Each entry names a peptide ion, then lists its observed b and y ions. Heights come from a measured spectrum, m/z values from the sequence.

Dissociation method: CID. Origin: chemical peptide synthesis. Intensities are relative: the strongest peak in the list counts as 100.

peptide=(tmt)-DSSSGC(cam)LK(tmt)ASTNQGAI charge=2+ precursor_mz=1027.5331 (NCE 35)
345.197=9.0 (b1);
432.229=2.0 (b2);
519.261=3.0 (b3);
606.293=3.0 (b4);
647.347=19.0 (b8^2+);
663.315=3.0 (b5);
682.866=18.0 (b9^2+);
726.382=12.0 (b10^2+);
761.379=2.0 (y8);
768.406=4.0 (y13^2+);
776.906=8.0 (b11^2+);
811.922=2.0 (y14^2+);
823.345=8.0 (b6);
833.927=24.0 (b12^2+);
897.956=36.0 (b13^2+);
926.467=47.0 (b14^2+);
936.429=6.0 (b7);
961.986=100.0 (b15^2+);
1118.637=10.0 (y9);
1231.721=4.0 (y10);
1293.687=14.0 (b8);
1364.724=10.0 (b9);
1391.751=2.0 (y11);
1448.773=5.0 (y12);
1451.756=5.0 (b10);
1535.805=4.0 (y13);
1552.804=2.0 (b11);
1622.837=3.0 (y14);
1666.847=2.0 (b12);
1709.869=11.0 (y15)

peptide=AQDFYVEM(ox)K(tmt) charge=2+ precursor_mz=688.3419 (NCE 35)
200.103=3.0 (b2);
315.130=15.0 (b3);
376.276=32.0 (y1);
457.746=5.0 (y5^2+);
462.198=11.0 (b4);
523.311=41.0 (y2);
531.281=9.0 (y6^2+);
588.794=15.0 (y7^2+);
625.262=24.0 (b5);
652.354=100.0 (y3);
724.330=22.0 (b6);
751.422=69.0 (y4);
853.373=10.0 (b7);
914.485=47.0 (y5);
1000.408=10.0 (b8);
1061.554=12.0 (y6);
1176.581=18.0 (y7)

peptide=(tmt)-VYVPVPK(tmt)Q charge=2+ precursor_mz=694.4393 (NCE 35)
329.239=20.0 (b1);
448.792=1.0 (y6^2+);
492.302=48.0 (b2);
504.334=2.0 (y2);
591.370=84.0 (b3);
601.387=67.0 (y3);
621.405=29.0 (b7^2+);
688.423=1.0 (b4);
700.456=2.0 (y4);
787.492=24.0 (b5);
797.508=100.0 (y5);
896.577=14.0 (y6);
1059.640=25.0 (y7)

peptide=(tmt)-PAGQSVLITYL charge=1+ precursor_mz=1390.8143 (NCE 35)
398.260=1.0 (b2);
455.282=2.0 (b3);
583.340=10.0 (b4);
670.372=18.0 (b5);
769.441=39.0 (b6);
882.525=77.0 (b7);
995.609=100.0 (b8);
1096.656=51.0 (b9);
1259.720=21.0 (b10)

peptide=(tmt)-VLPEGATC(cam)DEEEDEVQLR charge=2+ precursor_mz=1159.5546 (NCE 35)
329.239=12.0 (b1);
416.262=3.0 (y3);
442.323=58.0 (b2);
515.330=14.0 (y4);
539.375=3.0 (b3);
644.373=55.0 (y5);
668.418=26.0 (b4);
725.440=10.0 (b5);
759.400=16.0 (y6);
796.477=18.0 (b6);
797.339=4.0 (y13^2+);
888.442=19.0 (y7);
897.524=11.0 (b7);
938.897=21.0 (y16^2+);
995.439=24.0 (y17^2+);
1017.485=20.0 (y8);
1057.555=6.0 (b8);
1146.527=31.0 (y9);
1172.582=36.0 (b9);
1261.554=12.0 (y10);
1301.625=15.0 (b10);
1421.585=15.0 (y11);
1430.667=12.0 (b11);
1522.633=19.0 (y12);
1559.710=12.0 (b12);
1593.670=7.0 (y13);
1650.691=42.0 (y14);
1674.737=39.0 (b13);
1779.734=6.0 (y15);
1803.779=12.0 (b14);
1876.786=100.0 (y16);
1902.848=5.0 (b15);
1989.871=22.0 (y17)

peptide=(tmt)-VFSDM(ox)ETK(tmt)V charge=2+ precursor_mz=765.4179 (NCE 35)
329.239=33.3 (b1);
476.307=16.7 (b2);
576.392=33.3 (y3);
678.366=100.0 (b4);
706.878=33.3 (b8^2+);
852.470=50.0 (y5);
1201.597=33.3 (y8)

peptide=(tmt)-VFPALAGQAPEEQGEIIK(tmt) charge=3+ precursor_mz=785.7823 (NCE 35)
329.239=5.5 (b1);
376.276=92.7 (y1);
458.787=3.6 (y6^2+);
476.307=14.6 (b2);
489.360=63.6 (y2);
523.308=3.6 (y7^2+);
573.360=3.6 (b3);
587.829=3.6 (y8^2+);
602.444=27.3 (y3);
636.356=100.0 (y9^2+);
644.397=20.0 (b4);
671.874=30.9 (y10^2+);
731.486=10.9 (y4);
735.904=7.3 (y11^2+);
757.481=52.7 (b5);
764.414=21.8 (y12^2+);
799.933=1.8 (y13^2+);
828.518=23.6 (b6);
856.475=3.6 (y14^2+);
885.540=9.1 (b7);
916.567=7.3 (y6);
940.520=7.3 (y16^2+);
1013.598=30.9 (b8);
1045.609=5.5 (y7);
1084.635=85.4 (b9);
1174.652=5.5 (y8);
1271.704=34.5 (y9);
1310.731=1.8 (b11);
1342.742=9.1 (y10);
1439.773=3.6 (b12);
1567.832=1.8 (b13)

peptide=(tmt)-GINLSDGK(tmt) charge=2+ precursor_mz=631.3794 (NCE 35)
287.192=7.0 (b1);
376.276=11.0 (y1);
400.276=10.0 (b2);
433.297=100.0 (y2);
488.287=1.0 (y7^2+);
514.319=15.0 (b3);
548.324=7.0 (y3);
714.435=6.0 (b5);
748.440=10.0 (y5);
829.462=94.0 (b6);
862.483=16.0 (y6);
886.483=4.0 (b7);
975.567=3.0 (y7)

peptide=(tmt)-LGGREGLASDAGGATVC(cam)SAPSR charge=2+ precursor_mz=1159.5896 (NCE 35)
430.241=2.0 (y4);
517.273=1.0 (y5);
613.398=3.0 (b4);
677.304=2.0 (y6);
742.441=3.0 (b5);
776.372=1.0 (y7);
799.462=2.0 (b6);
821.442=1.0 (b16^2+);
877.420=1.0 (y8);
901.457=2.0 (b17^2+);
912.546=2.0 (b7);
931.445=2.0 (y19^2+);
944.973=3.0 (b18^2+);
948.457=2.0 (y9);
959.955=2.0 (y20^2+);
980.491=4.0 (b19^2+);
983.584=1.0 (b8);
988.466=3.0 (y21^2+);
1005.478=2.0 (y10);
1029.018=1.0 (b20^2+);
1062.500=5.0 (y11);
1070.616=4.0 (b9);
1072.534=6.0 (b21^2+);
1133.537=100.0 (y12);
1185.642=91.0 (b10);
1248.564=4.0 (y13);
1256.680=2.0 (b11);
1313.701=2.0 (b12);
1335.596=2.0 (y14);
1370.723=3.0 (b13);
1406.633=3.0 (y15);
1441.760=2.0 (b14);
1576.738=11.0 (y17);
1641.876=2.0 (b16);
1705.781=4.0 (y18);
1888.938=2.0 (b18);
1959.976=5.0 (b19)